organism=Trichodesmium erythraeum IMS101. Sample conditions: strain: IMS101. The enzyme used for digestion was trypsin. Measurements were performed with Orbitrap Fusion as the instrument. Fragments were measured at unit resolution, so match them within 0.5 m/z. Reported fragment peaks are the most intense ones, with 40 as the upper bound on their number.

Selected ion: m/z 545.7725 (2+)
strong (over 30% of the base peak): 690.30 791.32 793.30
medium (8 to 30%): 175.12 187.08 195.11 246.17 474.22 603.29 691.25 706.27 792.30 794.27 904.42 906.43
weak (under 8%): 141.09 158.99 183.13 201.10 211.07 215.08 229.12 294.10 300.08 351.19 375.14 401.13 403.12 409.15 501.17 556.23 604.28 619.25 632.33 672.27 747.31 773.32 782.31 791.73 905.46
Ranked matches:
  ADITSEVEAR (0.99)
Theoretical neutral mass: 1089.5302 Da
Precursor mass error: +0.2 ppm
Matched intensity: 62%
Bonds covered: 8 of 9
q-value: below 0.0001
From protein: Fungal lipase-type domain-containing protein (Tery_3825, Q10Y05)
Position in protein: 483-492
Order taken from the database: A1-D2
Interpreted peaks: 158.99 (a2); 175.12 (y1); 187.08 (b2); 229.12 (y2-NH3); 246.17 (y2); 300.08 (b3); 375.14 (y3); 401.13 (b4); 474.22 (y4); 603.29 (y5); 604.28 (y5 iso1); 672.27 (y6-H2O); 690.30 (y6); 691.25 (y6 iso1); 773.32 (y7-H2O); 791.32 (y7); 904.42 (y8); 905.46 (y8 iso1)